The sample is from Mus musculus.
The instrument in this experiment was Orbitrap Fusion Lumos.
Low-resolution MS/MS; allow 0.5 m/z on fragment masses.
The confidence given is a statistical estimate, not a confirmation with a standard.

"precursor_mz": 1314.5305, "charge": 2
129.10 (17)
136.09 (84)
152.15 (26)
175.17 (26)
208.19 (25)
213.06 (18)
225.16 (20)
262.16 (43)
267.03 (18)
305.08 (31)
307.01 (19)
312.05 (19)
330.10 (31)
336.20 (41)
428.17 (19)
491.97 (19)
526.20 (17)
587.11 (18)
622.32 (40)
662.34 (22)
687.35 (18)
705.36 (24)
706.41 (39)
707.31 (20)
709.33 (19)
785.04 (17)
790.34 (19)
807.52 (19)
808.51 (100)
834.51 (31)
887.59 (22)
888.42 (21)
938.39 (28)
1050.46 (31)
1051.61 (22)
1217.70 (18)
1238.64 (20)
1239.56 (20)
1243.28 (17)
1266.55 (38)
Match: unassigned